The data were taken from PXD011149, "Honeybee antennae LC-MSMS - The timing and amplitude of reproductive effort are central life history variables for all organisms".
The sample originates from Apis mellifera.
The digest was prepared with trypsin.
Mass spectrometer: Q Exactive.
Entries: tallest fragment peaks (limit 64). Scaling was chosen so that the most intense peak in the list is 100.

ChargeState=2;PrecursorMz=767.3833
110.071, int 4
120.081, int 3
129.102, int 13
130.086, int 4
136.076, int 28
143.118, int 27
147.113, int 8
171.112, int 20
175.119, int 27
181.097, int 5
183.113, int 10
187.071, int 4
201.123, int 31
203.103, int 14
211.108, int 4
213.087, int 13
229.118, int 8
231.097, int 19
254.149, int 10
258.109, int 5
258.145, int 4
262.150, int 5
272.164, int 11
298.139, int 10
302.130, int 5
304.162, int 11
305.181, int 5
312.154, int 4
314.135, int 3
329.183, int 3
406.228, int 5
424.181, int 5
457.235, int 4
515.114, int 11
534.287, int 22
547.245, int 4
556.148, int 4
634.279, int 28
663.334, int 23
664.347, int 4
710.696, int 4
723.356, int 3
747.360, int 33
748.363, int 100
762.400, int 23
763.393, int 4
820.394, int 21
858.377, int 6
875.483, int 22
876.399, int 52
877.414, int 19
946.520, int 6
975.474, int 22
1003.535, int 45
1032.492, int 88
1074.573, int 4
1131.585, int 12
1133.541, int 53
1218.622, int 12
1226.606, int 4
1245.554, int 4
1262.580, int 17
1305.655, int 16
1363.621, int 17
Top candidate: EVSSGAGALVEGATSAK
Reliability: 90%
Next best: none in contention
Formula: C63H108N18O26
Monoisotopic mass: 1532.7682 Da
Error: -10.5 ppm
Matched intensity: 27%
Bond coverage: 13 of 16
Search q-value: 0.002
Peak assignments: 129.102 y1-H2O, 130.086 y1-NH3, 147.113 y1, 201.123 a2, 211.108 b2-H2O, 229.118 b2, 258.109 int EGA, 298.139 b3-H2O, 305.181 y3, 406.228 y4, 534.287 y6, 663.334 y7, 762.400 y8, 875.483 y9, 946.520 y10, 1003.535 y11, 1074.573 y12, 1131.585 y13, 1218.622 y14, 1305.655 y15